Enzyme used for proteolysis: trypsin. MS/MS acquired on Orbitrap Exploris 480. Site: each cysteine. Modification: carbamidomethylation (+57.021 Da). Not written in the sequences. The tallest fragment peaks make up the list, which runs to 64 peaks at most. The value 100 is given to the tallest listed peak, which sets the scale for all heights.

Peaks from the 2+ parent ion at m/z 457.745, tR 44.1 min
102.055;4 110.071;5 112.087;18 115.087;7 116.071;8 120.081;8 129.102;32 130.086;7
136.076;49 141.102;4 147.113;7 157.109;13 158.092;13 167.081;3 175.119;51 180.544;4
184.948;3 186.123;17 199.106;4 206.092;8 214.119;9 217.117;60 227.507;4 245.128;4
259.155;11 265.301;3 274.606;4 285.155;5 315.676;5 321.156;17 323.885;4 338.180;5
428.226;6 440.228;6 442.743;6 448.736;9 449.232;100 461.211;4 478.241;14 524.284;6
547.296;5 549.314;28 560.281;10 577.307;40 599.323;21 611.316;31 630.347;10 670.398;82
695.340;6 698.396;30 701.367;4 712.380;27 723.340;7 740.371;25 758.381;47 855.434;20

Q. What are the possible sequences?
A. RFSSVYR (high)

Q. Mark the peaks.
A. 112.09 [imm(R-NH3)] | 120.08 [imm(F)] | 136.08 [imm(Y)] | 157.11 [y1-H2O] | 158.09 [y1-NH3] | 175.12 [y1] | 321.16 [y2-NH3] | 338.18 [y2] | 448.74 [precursor-H2O^2+] | 449.23 [precursor-NH3^2+] | 461.21 [b4-NH3] | 478.24 [b4] | 524.28 [y4] | 549.31 [a5] | 560.28 [b5-NH3] | 577.31 [b5] | 611.32 [y5] | 712.38 [a6] | 723.34 [b6-NH3] | 740.37 [b6] | 758.38 [y6]

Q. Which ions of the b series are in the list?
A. b4, b5 and b6.

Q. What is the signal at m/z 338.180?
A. m/z 338.180 = y2; the last 2 residues (YR), charge 1+.

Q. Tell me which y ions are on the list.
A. y1, y2, y4, y5 and y6.